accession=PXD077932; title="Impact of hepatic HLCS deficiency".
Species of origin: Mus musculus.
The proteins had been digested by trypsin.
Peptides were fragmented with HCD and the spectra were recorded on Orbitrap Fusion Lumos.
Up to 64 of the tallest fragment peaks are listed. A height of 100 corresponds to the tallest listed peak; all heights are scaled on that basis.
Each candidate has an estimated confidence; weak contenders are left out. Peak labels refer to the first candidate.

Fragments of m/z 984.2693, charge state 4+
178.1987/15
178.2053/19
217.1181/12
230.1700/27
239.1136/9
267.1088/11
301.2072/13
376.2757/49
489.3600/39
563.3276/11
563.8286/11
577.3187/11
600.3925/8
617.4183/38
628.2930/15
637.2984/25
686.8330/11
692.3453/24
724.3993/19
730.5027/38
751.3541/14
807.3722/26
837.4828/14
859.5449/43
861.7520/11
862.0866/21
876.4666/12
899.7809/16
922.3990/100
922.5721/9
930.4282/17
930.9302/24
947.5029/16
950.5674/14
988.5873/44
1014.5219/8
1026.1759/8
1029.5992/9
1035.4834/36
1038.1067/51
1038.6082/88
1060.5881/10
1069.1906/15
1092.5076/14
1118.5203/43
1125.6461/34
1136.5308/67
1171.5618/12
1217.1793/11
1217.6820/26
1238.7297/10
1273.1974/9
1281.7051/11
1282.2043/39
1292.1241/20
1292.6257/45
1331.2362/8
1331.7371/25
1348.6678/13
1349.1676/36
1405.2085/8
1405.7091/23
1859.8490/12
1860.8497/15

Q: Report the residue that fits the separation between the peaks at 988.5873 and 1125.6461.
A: The gap amounts to 137.0588; the matching residue is histidine (H) at residue mass 137.0589.

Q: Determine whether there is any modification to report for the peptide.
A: Yes, list a TMT 6/10/11-plex tag on the N-terminus and a TMT 6/10/11-plex tag on K30.

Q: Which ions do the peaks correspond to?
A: 376.2757 is y1 +K(tmt), 489.3600 is y2 +L, 617.4183 is y3 +Q, 730.5027 is y4 +L, 859.5449 is y5 +E, 988.5873 is y6 +E, 1125.6461 is y7 +H, 563.3276 is y7++, 1238.7297 is y8 +I, 1038.1067 is y15++, 1217.1793 is y19++, 1281.7051 is y20++ +E, 1331.2362 is y21++ +V, 301.2072 is b1 +(tmt)-A, 577.3187 is b3 +FE, 692.3453 is b4 +D, 807.3722 is b5 +D, 922.3990 is b6 +D, 1035.4834 is b7 +I, 1136.5308 is b8 +T, 637.2984 is b9++ +H, 686.8330 is b10++ +V, 751.3541 is b11++ +E, 1859.8490 is b15, 930.4282 is b15++, 1292.1241 is b21++, 861.7520 is b21+++, 1348.6678 is b22++ +I, 1405.2085 is b23++ +I, 600.3925 is y3-NH3, 1029.5992 is y15-NH3++, 1273.1974 is y20-NH3++, 1118.5203 is b8-H2O, 628.2930 is b9-H2O++, 239.1136 is TH internal, 267.1088 is HE internal, 724.3993 is PIRDIE internal, 230.1700 is whole tag, 563.8286 is y7++ M+1, 862.0866 is b21+++ M+1, 930.9302 is b15++ M+1, 1038.6082 is y15++ M+1, 1217.6820 is y19++ M+1, 1292.6257 is b21++ M+1, 1331.7371 is y21++ M+1, 1349.1676 is b22++ M+1, 1405.7091 is b23++ M+1, 1860.8497 is b15 M+1

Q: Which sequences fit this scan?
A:
* (tmt)-AFEDDDITHVEGSVDPIRDIEIIHEELQLK(tmt): 0.99

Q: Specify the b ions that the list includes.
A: b1, b3, b4, b5, b6, b7, b8, b9, b10, b11, b15, b21, b22 and b23.

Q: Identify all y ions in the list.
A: y1, y2, y3, y4, y5, y6, y7, y8, y15, y19, y20 and y21.

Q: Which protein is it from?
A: Obg-like ATPase 1 (Ola1, Q9CZ30), residues 126 to 155.

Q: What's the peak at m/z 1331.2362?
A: Peak at m/z 1331.2362, assigned y21++: the last 21 residues (VEGSVDPIRDIEIIHEELQLK), charge 2+.